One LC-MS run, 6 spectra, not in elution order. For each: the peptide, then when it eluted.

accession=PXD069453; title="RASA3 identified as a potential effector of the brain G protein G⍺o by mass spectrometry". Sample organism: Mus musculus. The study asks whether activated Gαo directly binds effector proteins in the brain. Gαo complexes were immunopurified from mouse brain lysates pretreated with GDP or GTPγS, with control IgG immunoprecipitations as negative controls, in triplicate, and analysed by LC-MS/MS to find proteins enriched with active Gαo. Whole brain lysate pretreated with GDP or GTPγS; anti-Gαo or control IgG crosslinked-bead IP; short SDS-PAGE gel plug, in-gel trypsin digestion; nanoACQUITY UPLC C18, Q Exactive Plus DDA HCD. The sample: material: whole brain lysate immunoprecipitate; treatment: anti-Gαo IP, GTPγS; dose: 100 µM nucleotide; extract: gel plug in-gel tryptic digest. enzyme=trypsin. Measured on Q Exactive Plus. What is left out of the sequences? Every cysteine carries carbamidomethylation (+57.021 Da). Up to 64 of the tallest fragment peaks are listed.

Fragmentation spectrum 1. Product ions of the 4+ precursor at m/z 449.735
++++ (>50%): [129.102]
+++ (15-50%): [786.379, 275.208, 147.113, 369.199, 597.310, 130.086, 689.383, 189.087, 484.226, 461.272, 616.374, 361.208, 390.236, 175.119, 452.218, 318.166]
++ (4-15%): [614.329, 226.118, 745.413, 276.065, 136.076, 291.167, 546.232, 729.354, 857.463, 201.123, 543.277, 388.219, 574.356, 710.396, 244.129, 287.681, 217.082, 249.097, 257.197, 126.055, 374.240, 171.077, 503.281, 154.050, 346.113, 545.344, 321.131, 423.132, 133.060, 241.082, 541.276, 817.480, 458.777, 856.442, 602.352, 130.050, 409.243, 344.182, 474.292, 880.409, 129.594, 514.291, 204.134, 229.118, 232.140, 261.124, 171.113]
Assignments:
| m/z | ion |
|---|---|
| 147.113 | y1 |
| 275.208 | y2 |
| 390.236 | y3 |
| 461.272 | y4 |
| 574.356 | y5 |
| 287.681 | y5 2+ |
| 689.383 | y6 |
| 817.480 | y7 |
| 409.243 | y7 2+ |
| 458.777 | y8 2+ |
| 129.102 | y1-H2O |
| 130.086 | y1-NH3 |
| 257.197 | y2-H2O |
| 129.594 | y2-NH3 2+ |
| 514.291 | y9-H2O 2+ |
Potential peptides:
* NQHLEEEVKDLADKK | 99%
Eluted at 70.4 min

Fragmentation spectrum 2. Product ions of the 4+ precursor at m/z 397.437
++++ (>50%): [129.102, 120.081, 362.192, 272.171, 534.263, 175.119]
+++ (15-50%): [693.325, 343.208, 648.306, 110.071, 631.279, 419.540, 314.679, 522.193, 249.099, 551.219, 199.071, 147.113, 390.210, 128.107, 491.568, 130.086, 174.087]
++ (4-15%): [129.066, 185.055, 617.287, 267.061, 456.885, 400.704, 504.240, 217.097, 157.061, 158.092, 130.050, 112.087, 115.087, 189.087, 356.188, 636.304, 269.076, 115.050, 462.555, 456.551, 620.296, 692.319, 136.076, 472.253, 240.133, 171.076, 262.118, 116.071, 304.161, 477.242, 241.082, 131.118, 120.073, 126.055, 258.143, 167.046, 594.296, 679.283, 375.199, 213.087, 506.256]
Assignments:
| m/z | ion |
|---|---|
| 175.119 | y1 |
| 343.208 | y3 |
| 472.253 | y4 |
| 314.679 | y5 2+ |
| 400.704 | y7 2+ |
| 362.192 | y9 3+ |
| 419.540 | y11 3+ |
| 693.325 | y12 2+ |
| 462.555 | y12 3+ |
| 491.568 | y13 3+ |
| 158.092 | y1-NH3 |
| 620.296 | y11-NH3 2+ |
| 185.055 | b2-NH3 |
| 174.087 | a2 |
| 112.087 | immonium R-NH3 |
Potential peptides:
* NSEGDQRGDREPAR | 99%
Eluted at 16.1 min

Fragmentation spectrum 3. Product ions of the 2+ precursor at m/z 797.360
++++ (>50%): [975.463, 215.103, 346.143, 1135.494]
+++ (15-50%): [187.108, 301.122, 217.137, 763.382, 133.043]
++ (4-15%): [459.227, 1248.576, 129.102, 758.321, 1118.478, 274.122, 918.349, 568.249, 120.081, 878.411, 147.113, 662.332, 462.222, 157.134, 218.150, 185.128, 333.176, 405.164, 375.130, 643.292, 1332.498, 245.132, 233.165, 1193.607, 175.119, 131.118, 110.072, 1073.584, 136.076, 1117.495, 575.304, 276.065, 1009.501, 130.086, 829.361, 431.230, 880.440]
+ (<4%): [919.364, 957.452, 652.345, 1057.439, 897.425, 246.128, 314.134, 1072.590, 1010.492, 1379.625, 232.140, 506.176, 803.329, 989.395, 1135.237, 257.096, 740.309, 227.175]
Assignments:
| m/z | ion |
|---|---|
| 147.113 | y1 |
| 218.150 | y2 |
| 333.176 | y3 |
| 462.222 | y4 |
| 575.304 | y5 |
| 662.332 | y6 |
| 763.382 | y7 |
| 878.411 | y8 |
| 975.463 | y9 |
| 1135.494 | y10 |
| 568.249 | y10 2+ |
| 1248.576 | y11 |
| 1379.625 | y12 |
| 215.103 | b2 |
| 346.143 | b3 |
| 459.227 | b4 |
| 129.102 | y1-H2O |
| 130.086 | y1-NH3 |
| 957.452 | y9-H2O |
| 187.108 | a2 |
| 431.230 | a4 |
| 217.137 | int MI-CO |
| 245.132 | int MI |
| 246.128 | int IC-CO |
| 274.122 | int IC |
| 314.134 | int PDT |
| 405.164 | int MIC |
| 643.292 | int PDTSLE |
| 133.043 | immonium C(cam) |
Potential peptides:
* DVMICPDTSLEDAK | 99%
Eluted at 93.9 min

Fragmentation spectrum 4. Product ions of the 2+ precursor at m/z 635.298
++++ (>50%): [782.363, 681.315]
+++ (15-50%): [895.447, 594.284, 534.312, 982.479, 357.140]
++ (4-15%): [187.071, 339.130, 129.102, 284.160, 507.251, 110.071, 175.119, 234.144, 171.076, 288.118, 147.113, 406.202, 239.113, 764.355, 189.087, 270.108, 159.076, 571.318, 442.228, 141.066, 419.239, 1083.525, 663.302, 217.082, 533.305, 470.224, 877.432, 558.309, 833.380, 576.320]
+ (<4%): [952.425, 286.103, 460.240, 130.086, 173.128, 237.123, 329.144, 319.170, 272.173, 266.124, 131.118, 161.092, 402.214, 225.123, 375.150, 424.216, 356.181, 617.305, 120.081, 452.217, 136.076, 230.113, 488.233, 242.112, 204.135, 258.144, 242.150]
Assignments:
| m/z | ion |
|---|---|
| 175.119 | y1 |
| 319.170 | y3 |
| 406.202 | y4 |
| 507.251 | y5 |
| 594.284 | y6 |
| 681.315 | y7 |
| 782.363 | y8 |
| 895.447 | y9 |
| 982.479 | y10 |
| 1083.525 | y11 |
| 187.071 | b2 |
| 288.118 | b3 |
| 375.150 | b4 |
| 488.233 | b5 |
| 663.302 | y7-H2O |
| 764.355 | y8-H2O |
| 877.432 | y9-H2O |
| 270.108 | b3-H2O |
| 357.140 | b4-H2O |
| 470.224 | b5-H2O |
| 159.076 | a2 |
| 460.240 | a5 |
| 161.092 | int TS-CO |
| 171.076 | int TS-H2O |
| 189.087 | int TS |
| 217.082 | int DT |
Potential peptides:
* ADTSLTSSTSSGR | 99%
Eluted at 31.2 min

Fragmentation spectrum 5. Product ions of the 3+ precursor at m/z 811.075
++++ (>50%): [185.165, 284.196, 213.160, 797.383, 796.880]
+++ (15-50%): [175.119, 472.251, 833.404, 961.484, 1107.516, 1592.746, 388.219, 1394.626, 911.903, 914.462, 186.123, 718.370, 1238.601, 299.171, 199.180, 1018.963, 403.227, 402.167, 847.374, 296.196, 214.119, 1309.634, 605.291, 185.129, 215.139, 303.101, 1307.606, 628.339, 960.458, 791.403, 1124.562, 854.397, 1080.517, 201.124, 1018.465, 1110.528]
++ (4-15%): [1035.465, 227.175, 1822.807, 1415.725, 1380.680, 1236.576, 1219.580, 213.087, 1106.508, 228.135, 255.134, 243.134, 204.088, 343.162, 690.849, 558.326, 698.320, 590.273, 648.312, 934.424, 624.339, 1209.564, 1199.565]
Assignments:
| m/z | ion |
|---|---|
| 175.119 | y1 |
| 403.227 | y3 |
| 605.291 | y5 |
| 718.370 | y6 |
| 833.404 | y7 |
| 961.484 | y8 |
| 1124.562 | y9 |
| 1238.601 | y10 |
| 1309.634 | y11 |
| 1380.680 | y12 |
| 690.849 | y12 2+ |
| 1592.746 | y14 |
| 796.880 | y14 2+ |
| 854.397 | y15 2+ |
| 213.160 | b2 |
| 284.196 | b3 |
| 472.251 | y8-H2O 2+ |
| 1107.516 | y9-NH3 |
| 791.403 | b15-NH3 2+ |
| 185.165 | a2 |
| 185.129 | int IA |
| 186.123 | int NV-CO |
| 201.124 | int IS |
| 213.087 | int DP |
| 214.119 | int NV |
| 228.135 | int IN |
| 299.171 | int AIN |
| 797.383 | y14 2+ 13C |
Potential peptides:
* VIAINVNDPDAANYKDISDVER | 99%
Eluted at 108.4 min

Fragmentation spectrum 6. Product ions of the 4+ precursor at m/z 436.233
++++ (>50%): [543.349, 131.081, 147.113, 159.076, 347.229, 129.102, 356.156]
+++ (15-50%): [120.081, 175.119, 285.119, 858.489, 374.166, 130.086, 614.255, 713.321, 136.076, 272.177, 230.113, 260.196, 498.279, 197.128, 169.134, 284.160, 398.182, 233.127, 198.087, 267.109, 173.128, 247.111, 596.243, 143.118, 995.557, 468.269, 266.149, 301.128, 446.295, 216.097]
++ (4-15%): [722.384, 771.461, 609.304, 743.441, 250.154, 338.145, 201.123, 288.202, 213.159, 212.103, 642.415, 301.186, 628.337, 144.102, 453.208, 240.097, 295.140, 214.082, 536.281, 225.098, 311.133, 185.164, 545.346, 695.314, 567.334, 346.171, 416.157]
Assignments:
| m/z | ion |
|---|---|
| 147.113 | y1 |
| 260.196 | y2 |
| 347.229 | y3 |
| 446.295 | y4 |
| 543.349 | y5 |
| 272.177 | y5 2+ |
| 642.415 | y6 |
| 771.461 | y7 |
| 858.489 | y8 |
| 995.557 | y9 |
| 498.279 | y9 2+ |
| 628.337 | y11 2+ |
| 159.076 | b2 |
| 230.113 | b3 |
| 374.166 | b5 |
| 129.102 | y1-H2O |
| 130.086 | y1-NH3 |
| 212.103 | b3-H2O |
| 356.156 | b5-H2O |
| 131.081 | a2 |
| 346.171 | a5 |
| 169.134 | int VP-CO |
| 173.128 | int SL-CO |
| 197.128 | int VP |
| 198.087 | int ASG-H2O |
| 201.123 | int SL |
| 216.097 | int ASG |
| 225.098 | int HS |
| 266.149 | int PVS-H2O |
| 284.160 | int PVS |
| 301.128 | int YH |
| 398.182 | int PYH |
| 453.208 | int HSEV |
| 614.255 | int PYHSE |
| 713.321 | int PYHSEV |
| 136.076 | immonium Y |
Potential peptides:
* SAASGIPYHSEVPVSLK | 99%
Eluted at 90.7 min